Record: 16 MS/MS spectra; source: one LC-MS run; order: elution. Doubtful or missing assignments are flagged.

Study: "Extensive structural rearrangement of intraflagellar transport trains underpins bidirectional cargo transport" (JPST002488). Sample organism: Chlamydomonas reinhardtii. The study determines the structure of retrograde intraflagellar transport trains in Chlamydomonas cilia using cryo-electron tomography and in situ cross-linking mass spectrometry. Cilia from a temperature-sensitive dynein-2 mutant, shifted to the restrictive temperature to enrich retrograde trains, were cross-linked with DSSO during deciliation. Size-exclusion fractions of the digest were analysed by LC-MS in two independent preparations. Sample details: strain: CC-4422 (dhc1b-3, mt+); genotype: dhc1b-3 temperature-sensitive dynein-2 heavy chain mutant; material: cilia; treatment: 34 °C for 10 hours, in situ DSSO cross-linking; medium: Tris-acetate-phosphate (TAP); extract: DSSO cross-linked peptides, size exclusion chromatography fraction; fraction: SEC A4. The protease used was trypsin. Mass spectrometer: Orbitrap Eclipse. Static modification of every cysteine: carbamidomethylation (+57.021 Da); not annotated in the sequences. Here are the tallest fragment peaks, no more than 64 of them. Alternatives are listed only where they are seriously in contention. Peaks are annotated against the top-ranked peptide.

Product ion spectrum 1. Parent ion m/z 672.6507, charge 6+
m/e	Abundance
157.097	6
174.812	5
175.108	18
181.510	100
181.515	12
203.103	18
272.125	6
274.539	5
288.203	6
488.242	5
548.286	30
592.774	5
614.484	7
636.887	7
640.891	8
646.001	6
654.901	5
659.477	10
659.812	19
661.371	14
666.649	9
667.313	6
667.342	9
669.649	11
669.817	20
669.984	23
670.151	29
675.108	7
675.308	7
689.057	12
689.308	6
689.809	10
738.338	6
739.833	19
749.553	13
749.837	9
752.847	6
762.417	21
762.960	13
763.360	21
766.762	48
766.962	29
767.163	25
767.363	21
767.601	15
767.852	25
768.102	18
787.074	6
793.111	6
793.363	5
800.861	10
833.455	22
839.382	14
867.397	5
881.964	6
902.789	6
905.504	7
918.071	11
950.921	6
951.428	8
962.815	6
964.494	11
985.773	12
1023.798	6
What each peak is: 548.286 is y(4); 670.151 is parent-17^6 M+2; 669.984 is parent-17^6 M+1; 833.455 is y(7); 762.417 is y(6); 669.817 is parent-17^6; 203.103 is b(2); 175.108 is a(2); 839.382 is b(18)^2; 661.371 is y(5); 964.494 is y(8); 669.649 is parent-18^6; 288.203 is y(2); 272.125 is b(3)-18
ID: TTSAQDGEHPRGGSAGAPGAEHPRDQQEELMATIMELR
P(correct): 0.60

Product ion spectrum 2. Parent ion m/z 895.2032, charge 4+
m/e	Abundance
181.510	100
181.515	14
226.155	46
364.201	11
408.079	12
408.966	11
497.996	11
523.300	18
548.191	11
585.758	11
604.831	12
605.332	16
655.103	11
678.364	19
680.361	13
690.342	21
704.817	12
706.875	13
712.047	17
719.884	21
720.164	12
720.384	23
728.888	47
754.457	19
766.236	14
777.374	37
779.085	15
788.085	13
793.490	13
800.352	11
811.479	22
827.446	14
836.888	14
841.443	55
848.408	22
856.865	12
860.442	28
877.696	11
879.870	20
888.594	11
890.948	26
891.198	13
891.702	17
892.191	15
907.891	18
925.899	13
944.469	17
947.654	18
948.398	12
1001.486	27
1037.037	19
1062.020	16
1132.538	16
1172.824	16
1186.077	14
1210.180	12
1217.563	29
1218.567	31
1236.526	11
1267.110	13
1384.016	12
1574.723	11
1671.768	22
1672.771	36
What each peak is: 841.443 is b(15)^2; 728.888 is b(13)^2; 1672.771 is y(14) M+1; 1218.567 is y(10) M+1; 1217.563 is y(10); 1001.486 is y(8); 890.948 is parent-17^4; 720.384 is b(13)-18^2 M+1; 1671.768 is y(14); 811.479 is b(8); 719.884 is b(13)-18^2; 678.364 is b(12)^2; 754.457 is b(7); 523.300 is b(10)^2; 944.469 is y(7); 605.332 is b(11)^2 M+1; 891.198 is parent-17^4 M+1; 1267.110 is y(21)^2; 680.361 is int PKPEEV; 604.831 is b(11)^2; 1574.723 is y(13)
ID: RVQSALVGPHYFTPQPKPEEVSEGYYAQMLR
P(correct): 0.90

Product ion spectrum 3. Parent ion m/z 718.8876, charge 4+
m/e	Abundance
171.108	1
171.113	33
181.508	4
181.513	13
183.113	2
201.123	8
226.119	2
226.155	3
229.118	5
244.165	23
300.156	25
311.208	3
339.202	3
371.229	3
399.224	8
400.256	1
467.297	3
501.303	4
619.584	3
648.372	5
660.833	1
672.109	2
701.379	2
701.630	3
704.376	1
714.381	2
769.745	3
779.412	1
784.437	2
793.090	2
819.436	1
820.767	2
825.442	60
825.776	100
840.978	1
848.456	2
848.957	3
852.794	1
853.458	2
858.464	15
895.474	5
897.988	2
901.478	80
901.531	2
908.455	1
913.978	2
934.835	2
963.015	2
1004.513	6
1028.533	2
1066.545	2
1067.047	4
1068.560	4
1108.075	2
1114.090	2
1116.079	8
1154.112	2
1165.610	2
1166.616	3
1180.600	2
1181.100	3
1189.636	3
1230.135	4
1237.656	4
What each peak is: 825.776 is y(22)^3 M+1; 901.478 is y(24)^3; 825.442 is y(22)^3; 171.113 is b(2); 300.156 is b(3); 244.165 is y(2); 858.464 is y(23)^3; 201.123 is int VE-28; 399.224 is b(4); 1004.513 is y(17)^2; 648.372 is y(6); 229.118 is int VE; 501.303 is y(5); 1068.560 is y(18)^2; 1237.656 is y(22)^2; 371.229 is a(4); 339.202 is int PAGL; 226.155 is y(2)-18; 467.297 is int PAGLK; 793.090 is y(21)^3; 226.119 is int PAG; 714.381 is parent-18^4; 908.455 is y(8); 779.412 is y(7); 400.256 is y(4)
ID: AVEVPAGLKPFKREEVVDEMFTGVPK
P(correct): 0.90

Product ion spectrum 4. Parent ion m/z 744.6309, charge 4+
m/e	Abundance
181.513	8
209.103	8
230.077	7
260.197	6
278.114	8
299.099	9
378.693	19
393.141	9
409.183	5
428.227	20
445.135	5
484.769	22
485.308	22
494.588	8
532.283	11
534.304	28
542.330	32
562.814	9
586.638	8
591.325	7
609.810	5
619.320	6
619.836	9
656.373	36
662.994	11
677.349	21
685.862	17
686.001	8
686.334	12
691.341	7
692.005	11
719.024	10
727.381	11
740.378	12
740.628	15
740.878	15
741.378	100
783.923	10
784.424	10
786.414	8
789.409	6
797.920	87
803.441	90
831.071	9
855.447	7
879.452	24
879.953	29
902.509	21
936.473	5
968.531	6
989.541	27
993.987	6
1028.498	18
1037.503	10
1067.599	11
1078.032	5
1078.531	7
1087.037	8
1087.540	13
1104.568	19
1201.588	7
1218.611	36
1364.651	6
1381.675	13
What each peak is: 741.378 is b(15)^2; 803.441 is y(7); 797.920 is b(16)^2; 1218.611 is y(11); 656.373 is y(6); 542.330 is y(5); 879.953 is b(17)^2 M+1; 534.304 is b(10)^2; 989.541 is y(9); 879.452 is b(17)^2; 485.308 is y(4); 484.769 is b(9)^2; 902.509 is y(8); 677.349 is b(14)^2; 428.227 is b(8)^2; 378.693 is b(7)^2; 1104.568 is y(10); 1028.498 is b(20)-18^2; 740.628 is parent-17^4 M+1; 740.878 is parent-17^4 M+2; 1381.675 is y(12); 1087.540 is y(10)-17; 740.378 is parent-17^4; 662.994 is b(19)^3; 532.283 is b(16)^3; 692.005 is b(20)^3; 1067.599 is b(10); 1037.503 is b(20)^2; 831.071 is b(24)^3; 562.814 is b(11)^2; 393.141 is int YND; 619.836 is b(13)^2; 1087.037 is b(21)^2; 586.638 is b(17)^3; 278.114 is int YN; 209.103 is b(2); 494.588 is b(15)^3; 855.447 is b(8); 1201.588 is y(11)-17; 591.325 is b(12)^2; 230.077 is int ND; 691.341 is y(12)^2; 1078.531 is b(21)-17^2; 260.197 is y(2); 1364.651 is y(12)-17; 619.320 is b(6); 789.409 is b(16)-17^2; 993.987 is b(19)^2; 968.531 is b(9); 936.473 is b(18)^2; 609.810 is y(11)^2; 409.183 is b(4); 1078.032 is b(21)-18^2
ID: HAEAPLHVLVGGGDQLYNDSVFNGPQLK
P(correct): 0.99

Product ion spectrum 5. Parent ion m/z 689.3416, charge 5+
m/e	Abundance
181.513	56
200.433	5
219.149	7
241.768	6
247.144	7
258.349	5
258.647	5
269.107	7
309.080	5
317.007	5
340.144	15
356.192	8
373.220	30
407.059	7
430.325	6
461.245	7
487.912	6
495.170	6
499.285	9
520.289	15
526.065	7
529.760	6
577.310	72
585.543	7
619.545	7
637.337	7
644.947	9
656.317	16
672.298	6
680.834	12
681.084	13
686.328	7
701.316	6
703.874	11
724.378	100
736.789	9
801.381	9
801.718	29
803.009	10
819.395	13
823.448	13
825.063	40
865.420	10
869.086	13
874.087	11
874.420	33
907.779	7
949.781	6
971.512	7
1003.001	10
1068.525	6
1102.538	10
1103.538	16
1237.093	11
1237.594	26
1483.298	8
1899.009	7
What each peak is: 724.378 is y(6); 577.310 is y(5); 825.063 is b(23)^3; 874.420 is b(8); 373.220 is y(3); 1237.594 is b(23)^2 M+1; 520.289 is y(4); 340.144 is b(3); 823.448 is y(7); 1237.093 is b(23)^2; 874.087 is b(24)^3; 1102.538 is b(10); 801.381 is b(22)^3; 356.192 is y(3)-17; 219.149 is int FV-28; 269.107 is b(2); 247.144 is int FV
ID: MHAPPKPDDIPVM(ox)ETSKLPDADAFVFGFPTR
P(correct): 0.90

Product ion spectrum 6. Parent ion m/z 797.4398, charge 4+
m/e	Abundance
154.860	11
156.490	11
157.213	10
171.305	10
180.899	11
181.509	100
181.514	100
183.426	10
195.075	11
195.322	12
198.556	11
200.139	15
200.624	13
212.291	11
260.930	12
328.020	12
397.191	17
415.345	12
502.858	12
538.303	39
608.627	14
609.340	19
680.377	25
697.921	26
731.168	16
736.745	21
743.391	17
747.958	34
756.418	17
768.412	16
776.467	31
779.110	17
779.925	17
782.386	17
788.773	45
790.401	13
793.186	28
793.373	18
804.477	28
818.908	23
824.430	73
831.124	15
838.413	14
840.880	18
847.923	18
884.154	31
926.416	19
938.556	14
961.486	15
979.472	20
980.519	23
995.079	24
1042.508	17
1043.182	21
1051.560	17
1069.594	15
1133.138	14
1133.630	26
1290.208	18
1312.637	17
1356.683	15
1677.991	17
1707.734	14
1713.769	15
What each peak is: 824.430 is y(8); 538.303 is y(4); 804.477 is b(18)^2; 793.186 is parent-17^4; 697.921 is b(15)^2; 680.377 is y(6); 995.079 is b(23)^2; 818.908 is y(18)^2; 980.519 is y(10); 609.340 is y(5); 1312.637 is y(14); 1051.560 is y(11); 200.139 is b(2); 838.413 is y(19)-18^2; 790.401 is y(17)^2
ID: AKPLKTGSLLGSLGAVGGPGIGGM(ox)AGVGSAAPFFK
P(correct): 0.90

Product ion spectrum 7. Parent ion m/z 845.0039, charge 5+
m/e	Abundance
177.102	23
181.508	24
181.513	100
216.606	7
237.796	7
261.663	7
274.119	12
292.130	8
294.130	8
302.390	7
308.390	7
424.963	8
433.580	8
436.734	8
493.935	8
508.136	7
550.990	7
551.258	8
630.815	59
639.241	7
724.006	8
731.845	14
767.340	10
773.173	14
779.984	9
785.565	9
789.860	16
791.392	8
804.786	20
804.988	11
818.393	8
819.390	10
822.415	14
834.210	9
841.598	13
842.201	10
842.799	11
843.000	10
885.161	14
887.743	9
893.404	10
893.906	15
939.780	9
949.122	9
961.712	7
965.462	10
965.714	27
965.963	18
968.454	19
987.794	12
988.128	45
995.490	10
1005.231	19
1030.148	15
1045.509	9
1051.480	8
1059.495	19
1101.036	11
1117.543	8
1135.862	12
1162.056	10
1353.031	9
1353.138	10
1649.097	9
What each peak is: 630.815 is y(10)^2; 177.102 is a(2); 968.454 is y(24)^3; 893.906 is b(17)^2; 1030.148 is y(26)^3; 731.845 is y(12)^2; 841.598 is parent-17^5; 987.794 is b(27)^3; 274.119 is b(3)-18; 1162.056 is b(21)^2; 893.404 is y(15)^2; 292.130 is b(3)
ID: GFSAPVKMEVSGQSDEHLYFLLAHDSDPFNRWEAGQR
P(correct): 0.60

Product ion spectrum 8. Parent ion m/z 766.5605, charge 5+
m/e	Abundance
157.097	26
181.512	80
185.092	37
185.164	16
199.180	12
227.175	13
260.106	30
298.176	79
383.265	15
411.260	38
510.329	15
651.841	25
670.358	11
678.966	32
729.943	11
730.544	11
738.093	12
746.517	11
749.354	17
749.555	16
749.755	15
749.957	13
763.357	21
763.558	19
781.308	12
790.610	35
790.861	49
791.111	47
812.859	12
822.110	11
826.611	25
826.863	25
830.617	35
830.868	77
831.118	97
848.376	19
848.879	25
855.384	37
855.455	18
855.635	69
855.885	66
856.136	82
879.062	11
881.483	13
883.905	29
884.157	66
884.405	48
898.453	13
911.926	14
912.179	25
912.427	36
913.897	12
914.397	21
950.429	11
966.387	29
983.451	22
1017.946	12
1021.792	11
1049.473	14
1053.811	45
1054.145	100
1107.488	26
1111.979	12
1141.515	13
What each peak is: 1054.145 is y(29)^3 M+1; 298.176 is b(3); 1053.811 is y(29)^3; 411.260 is b(4); 185.092 is b(2); 678.966 is y(18)^3; 966.387 is y(9); 157.097 is a(2); 848.879 is y(15)^2 M+1; 914.397 is y(16)^2 M+1; 848.376 is y(15)^2; 510.329 is b(5); 383.265 is a(4); 1017.946 is y(18)^2; 913.897 is y(16)^2; 781.308 is y(7); 812.859 is y(14)^2; 670.358 is b(6)
ID: SPIIVCPDVDVDKAVADAHMALFFNHGQCCAAGSR
P(correct): 0.90

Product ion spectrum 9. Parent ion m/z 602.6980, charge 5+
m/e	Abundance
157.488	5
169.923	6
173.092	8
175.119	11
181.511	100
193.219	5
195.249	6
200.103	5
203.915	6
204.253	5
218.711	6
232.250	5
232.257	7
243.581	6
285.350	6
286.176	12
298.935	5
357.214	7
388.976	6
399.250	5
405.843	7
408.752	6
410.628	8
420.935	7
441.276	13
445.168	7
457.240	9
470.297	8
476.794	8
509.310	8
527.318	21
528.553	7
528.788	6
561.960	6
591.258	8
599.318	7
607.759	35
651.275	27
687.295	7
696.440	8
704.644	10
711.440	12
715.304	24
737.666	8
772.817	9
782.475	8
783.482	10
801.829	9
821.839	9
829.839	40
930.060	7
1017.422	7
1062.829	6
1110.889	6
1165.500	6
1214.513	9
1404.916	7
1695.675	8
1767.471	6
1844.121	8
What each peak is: 829.839 is y(16)^2; 607.759 is y(10)^2; 651.275 is y(11)^2; 715.304 is y(13)^2; 527.318 is b(6); 286.176 is b(3); 711.440 is b(8); 175.119 is y(1); 772.817 is y(14)^2; 1214.513 is y(10); 782.475 is b(9); 173.092 is b(2); 470.297 is b(5); 591.258 is y(17)^3; 509.310 is b(6)-18; 357.214 is b(4)
ID: TALALGIAAVASQALGGDGASPEDVHM(ox)DAER
P(correct): 0.90

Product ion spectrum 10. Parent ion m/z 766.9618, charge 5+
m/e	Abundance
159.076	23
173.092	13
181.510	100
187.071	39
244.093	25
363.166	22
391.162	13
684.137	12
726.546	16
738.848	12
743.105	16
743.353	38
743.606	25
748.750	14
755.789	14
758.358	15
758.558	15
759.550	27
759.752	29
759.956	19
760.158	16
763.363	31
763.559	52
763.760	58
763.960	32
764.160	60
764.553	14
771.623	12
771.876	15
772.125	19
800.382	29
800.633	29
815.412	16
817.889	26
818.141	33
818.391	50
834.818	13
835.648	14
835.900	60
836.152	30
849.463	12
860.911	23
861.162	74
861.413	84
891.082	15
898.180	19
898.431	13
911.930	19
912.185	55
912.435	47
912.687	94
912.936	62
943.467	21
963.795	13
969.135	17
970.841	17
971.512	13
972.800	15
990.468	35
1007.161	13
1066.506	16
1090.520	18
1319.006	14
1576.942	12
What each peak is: 764.160 is parent-17^5 M+3; 763.760 is parent-17^5 M+1; 763.559 is parent-17^5; 187.071 is b(2); 990.468 is y(26)^3; 763.960 is parent-17^5 M+2; 763.363 is parent-18^5; 244.093 is b(3); 159.076 is a(2); 363.166 is a(4); 943.467 is y(8); 815.412 is y(7); 1066.506 is y(28)^3; 891.082 is y(22)^3; 391.162 is b(4)
ID: GEGFTAADIGGLAAHM(ox)DTETDRLEYLHQGMYLGFK
P(correct): 0.85
Could also be: GEGFTAADIGGLAAHMDTETDRLEYLHQGM(ox)YLGFK (confidence 0.05)

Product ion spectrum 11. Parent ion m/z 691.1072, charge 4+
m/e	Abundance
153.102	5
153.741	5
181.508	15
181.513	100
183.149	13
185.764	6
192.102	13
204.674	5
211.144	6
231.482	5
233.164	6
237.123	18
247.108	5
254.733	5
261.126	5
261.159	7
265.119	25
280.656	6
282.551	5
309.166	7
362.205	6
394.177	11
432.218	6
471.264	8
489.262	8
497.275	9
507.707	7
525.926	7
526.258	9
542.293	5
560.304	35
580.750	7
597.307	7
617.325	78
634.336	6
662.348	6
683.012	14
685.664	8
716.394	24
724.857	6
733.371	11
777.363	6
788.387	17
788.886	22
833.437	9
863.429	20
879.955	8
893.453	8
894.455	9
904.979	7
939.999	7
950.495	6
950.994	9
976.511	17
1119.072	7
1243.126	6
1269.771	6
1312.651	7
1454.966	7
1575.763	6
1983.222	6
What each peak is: 617.325 is y(7); 560.304 is y(6); 265.119 is b(2); 716.394 is y(8); 788.886 is b(13)^2 M+1; 863.429 is y(9); 237.123 is a(2); 976.511 is y(10); 788.387 is b(13)^2; 183.149 is int PL-28; 394.177 is b(3)-18; 471.264 is int PLLM(ox); 893.453 is b(15)^2; 1119.072 is y(21)^2; 309.166 is y(7)^2; 261.159 is int FL; 233.164 is int FL-28; 280.656 is y(6)^2; 1575.763 is b(13); 432.218 is y(9)^2; 362.205 is y(4); 211.144 is int PL; 542.293 is y(6)-18; 247.108 is b(2)-18; 261.126 is int LM(ox)
ID: YTFLMDLALQHNQPLLM(ox)VGPTGTGK
P(correct): 0.90

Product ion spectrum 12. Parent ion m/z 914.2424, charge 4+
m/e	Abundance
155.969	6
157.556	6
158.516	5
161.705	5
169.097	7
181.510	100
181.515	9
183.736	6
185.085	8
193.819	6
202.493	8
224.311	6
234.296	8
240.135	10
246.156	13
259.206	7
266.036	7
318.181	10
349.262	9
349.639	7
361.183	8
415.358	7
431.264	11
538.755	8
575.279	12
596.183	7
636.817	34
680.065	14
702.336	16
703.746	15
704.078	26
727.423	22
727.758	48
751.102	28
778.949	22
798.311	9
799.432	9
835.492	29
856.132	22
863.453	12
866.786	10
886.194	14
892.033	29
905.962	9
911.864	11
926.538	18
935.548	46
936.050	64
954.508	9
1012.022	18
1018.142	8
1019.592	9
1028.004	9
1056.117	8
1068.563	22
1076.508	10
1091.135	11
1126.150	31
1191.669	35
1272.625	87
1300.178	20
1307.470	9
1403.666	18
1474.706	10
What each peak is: 1272.625 is y(11); 936.050 is b(18)^2 M+1; 727.758 is b(22)^3 M+1; 935.548 is b(18)^2; 1191.669 is b(24)^2; 636.817 is y(11)^2; 1126.150 is b(23)^2; 835.492 is b(16)^2; 892.033 is b(17)^2; 751.102 is b(23)^3; 704.078 is b(21)^3 M+1; 727.423 is b(22)^3; 778.949 is b(15)^2; 1403.666 is y(12); 926.538 is b(18)-18^2; 702.336 is y(12)^2; 703.746 is b(21)^3; 680.065 is b(20)^3; 246.156 is y(2); 575.279 is y(5); 1474.706 is y(13); 240.135 is int PAA; 1076.508 is y(9); 1019.592 is b(20)^2; 361.183 is y(3); 538.755 is y(9)^2; 169.097 is int AP
ID: VRDAPPATTLRPAPLLLSPAAAAMPVCELVDVDAR
P(correct): 0.90

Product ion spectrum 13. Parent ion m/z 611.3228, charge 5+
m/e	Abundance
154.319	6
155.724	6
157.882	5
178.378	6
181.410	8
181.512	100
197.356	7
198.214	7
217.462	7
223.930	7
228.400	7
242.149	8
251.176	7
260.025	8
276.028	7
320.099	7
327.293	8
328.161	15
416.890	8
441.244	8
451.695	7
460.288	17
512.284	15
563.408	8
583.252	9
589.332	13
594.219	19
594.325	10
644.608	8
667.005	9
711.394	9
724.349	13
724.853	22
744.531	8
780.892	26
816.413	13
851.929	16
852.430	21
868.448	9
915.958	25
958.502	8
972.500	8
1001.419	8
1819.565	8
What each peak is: 780.892 is y(14)^2; 915.958 is y(17)^2; 724.853 is y(13)^2 M+1; 852.430 is y(16)^2 M+1; 460.288 is y(4); 851.929 is y(16)^2; 328.161 is b(4); 512.284 is b(6); 816.413 is y(15)^2; 589.332 is y(5); 724.349 is y(13)^2; 594.325 is b(7)-17; 868.448 is b(9); 972.500 is y(18)^2; 441.244 is b(5); 242.149 is int VAA
ID: AANALAVQEVAALQAALAERDGCVAELTAR
P(correct): 0.90

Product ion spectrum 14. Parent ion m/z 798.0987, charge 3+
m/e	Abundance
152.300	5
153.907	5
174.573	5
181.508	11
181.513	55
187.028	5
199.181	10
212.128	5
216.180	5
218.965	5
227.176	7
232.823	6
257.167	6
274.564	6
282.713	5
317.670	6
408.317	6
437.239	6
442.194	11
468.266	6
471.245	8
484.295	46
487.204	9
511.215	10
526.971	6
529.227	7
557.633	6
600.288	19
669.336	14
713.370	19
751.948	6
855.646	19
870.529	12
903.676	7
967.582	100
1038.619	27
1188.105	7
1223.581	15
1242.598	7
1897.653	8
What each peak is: 967.582 is y(9); 484.295 is y(9)^2; 1038.619 is y(10); 713.370 is b(6); 600.288 is b(5); 1223.581 is b(12)-18; 870.529 is y(8); 442.194 is int PSGAE; 199.181 is a(2); 487.204 is int IDEE; 471.245 is b(4); 227.176 is b(2); 529.227 is int PSGAES; 437.239 is int PPIE
ID: IIDEELPSGAESIAPPIEAILSK
P(correct): 0.90

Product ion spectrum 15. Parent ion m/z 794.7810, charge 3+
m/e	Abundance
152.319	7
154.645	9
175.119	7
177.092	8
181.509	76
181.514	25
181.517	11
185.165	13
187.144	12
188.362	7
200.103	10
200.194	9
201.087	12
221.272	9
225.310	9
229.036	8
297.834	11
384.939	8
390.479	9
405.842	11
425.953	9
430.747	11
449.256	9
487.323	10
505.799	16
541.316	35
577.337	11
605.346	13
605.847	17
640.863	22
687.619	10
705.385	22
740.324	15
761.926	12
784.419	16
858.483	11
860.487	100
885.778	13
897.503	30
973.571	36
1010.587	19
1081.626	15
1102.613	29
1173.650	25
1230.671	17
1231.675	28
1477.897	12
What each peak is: 860.487 is y(8); 973.571 is y(9); 541.316 is b(10)^2; 897.503 is b(8); 1102.613 is y(10); 1173.650 is y(11); 705.385 is b(14)^2; 640.863 is b(13)^2; 1010.587 is b(9); 1230.671 is y(12); 605.847 is b(12)^2 M+1; 505.799 is b(9)^2; 784.419 is b(7); 1081.626 is b(10); 605.346 is b(12)^2; 761.926 is b(15)^2; 201.087 is int AE; 430.747 is y(8)^2; 487.323 is y(5); 200.103 is int AAG; 449.256 is b(8)^2
ID: KLEEVNAILAAGAELPFEVVAAK
P(correct): 0.90

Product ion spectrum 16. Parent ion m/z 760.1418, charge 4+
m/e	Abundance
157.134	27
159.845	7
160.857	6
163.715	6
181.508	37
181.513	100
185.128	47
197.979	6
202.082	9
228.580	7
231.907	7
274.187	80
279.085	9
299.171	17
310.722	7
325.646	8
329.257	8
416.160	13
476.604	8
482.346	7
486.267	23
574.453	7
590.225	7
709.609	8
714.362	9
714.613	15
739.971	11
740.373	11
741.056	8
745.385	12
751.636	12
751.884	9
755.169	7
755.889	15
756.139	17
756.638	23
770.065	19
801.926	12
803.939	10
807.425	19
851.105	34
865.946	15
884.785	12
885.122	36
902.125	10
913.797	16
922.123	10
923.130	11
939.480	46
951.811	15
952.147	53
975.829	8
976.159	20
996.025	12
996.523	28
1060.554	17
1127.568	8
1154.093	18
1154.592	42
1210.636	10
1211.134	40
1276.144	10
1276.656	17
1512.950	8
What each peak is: 274.187 is y(2); 185.128 is b(2); 939.480 is y(15)^2; 1154.592 is y(19)^2 M+1; 885.122 is y(22)^3 M+1; 851.105 is y(21)^3; 996.523 is y(16)^2 M+1; 157.134 is a(2); 486.267 is y(4); 807.425 is y(20)^3; 1154.093 is y(19)^2; 299.171 is b(3); 756.139 is parent-17^4 M+1; 1276.656 is b(22)^2; 913.797 is y(23)^3; 755.889 is parent-17^4; 865.946 is y(14)^2; 951.811 is y(24)^3; 884.785 is y(22)^3; 996.025 is y(16)^2; 1210.636 is y(20)^2; 1276.144 is y(21)^2; 922.123 is b(24)^3
ID: LANSTMLSTQLFEIFHNFLSKEPDVR
P(correct): 0.90